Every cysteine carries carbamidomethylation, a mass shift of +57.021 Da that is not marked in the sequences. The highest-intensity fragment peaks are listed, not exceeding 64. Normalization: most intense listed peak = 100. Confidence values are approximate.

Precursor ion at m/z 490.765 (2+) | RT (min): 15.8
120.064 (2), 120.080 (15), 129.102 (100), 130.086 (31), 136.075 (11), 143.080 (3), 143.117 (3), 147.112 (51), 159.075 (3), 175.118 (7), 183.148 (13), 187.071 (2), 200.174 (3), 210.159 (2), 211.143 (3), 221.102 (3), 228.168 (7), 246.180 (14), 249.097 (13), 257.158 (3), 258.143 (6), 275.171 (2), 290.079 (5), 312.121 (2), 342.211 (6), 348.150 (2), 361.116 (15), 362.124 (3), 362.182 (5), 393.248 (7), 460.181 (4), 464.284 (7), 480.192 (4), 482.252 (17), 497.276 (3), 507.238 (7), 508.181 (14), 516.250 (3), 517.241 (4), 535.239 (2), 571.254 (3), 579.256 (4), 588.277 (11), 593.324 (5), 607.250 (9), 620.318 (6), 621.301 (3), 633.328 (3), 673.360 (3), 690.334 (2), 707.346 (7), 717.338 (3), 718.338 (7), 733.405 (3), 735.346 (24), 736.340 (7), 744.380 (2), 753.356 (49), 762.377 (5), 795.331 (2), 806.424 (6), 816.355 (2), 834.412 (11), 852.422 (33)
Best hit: KVCEAFVK
Probability correct: 99%
Alternatives: none
Modified residues: only the fixed ones; Chemical formula: C44H73N11O12S; Calculated monoisotopic mass: 979.5161 Da; Intensity explained: 73%; Bonds covered: 7 of 7; From protein: Probable glycerol-3-phosphate dehydrogenase 2 (gpdh-2, P34517); Neutral mass: 979.515 Da; Stretches of unproven order: none
Peak annotations: immonium F = 120.080, y1-H2O+ = 129.102, y1-NH3+ = 130.086, y1+ = 147.112, a2+ = 200.174, b2-H2O+ = 210.159, b2-NH3+ = 211.143, b2+ = 228.168, y2+ = 246.180, int. CE = 290.079, int. CEA = 361.116, y3+ = 393.248, int. VCEA = 460.181, y4+ = 464.284, precursor-NH3++ = 482.252, int. CEAF = 508.181, b4+ = 517.241, b5-NH3+ = 571.254, b5+ = 588.277, y5+ = 593.324, a6+ = 707.346, b6-H2O+ = 717.338, b6+ = 735.346, y6+ = 753.356, a7+ = 806.424, b7+ = 834.412, y7+ = 852.422

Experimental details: The sample material stems from Caenorhabditis elegans. Recorded for this sample: material: embryos; treatment: heat stress (26 °C); extract: GFP-Trap immunoprecipitation. Proteolysis: trypsin. Data were collected with HCD fragmentation on Orbitrap Exploris 480.